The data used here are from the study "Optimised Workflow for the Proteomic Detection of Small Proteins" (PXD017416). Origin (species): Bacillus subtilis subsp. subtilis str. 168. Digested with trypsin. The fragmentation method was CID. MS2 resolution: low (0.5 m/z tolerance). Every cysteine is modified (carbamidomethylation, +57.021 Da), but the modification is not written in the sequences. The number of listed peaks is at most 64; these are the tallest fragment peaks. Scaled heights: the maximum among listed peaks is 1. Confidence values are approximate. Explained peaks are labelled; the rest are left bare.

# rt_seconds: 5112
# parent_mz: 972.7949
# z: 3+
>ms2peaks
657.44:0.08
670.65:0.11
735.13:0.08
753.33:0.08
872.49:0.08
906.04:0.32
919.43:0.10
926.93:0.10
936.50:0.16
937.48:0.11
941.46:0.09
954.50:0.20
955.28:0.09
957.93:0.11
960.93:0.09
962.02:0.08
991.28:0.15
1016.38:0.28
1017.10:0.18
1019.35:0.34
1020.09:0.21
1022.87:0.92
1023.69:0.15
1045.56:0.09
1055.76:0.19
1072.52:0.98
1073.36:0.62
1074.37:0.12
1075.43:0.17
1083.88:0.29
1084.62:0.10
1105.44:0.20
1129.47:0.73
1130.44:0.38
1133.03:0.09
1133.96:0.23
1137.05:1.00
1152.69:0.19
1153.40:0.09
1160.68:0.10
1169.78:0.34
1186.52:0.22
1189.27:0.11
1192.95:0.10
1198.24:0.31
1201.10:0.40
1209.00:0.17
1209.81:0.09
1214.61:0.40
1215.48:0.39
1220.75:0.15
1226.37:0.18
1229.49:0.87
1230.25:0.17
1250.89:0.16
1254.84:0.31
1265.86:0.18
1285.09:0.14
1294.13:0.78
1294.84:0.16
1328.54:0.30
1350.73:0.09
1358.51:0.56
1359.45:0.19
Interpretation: no reliable match
Precursor neutral mass: 2915.363 Da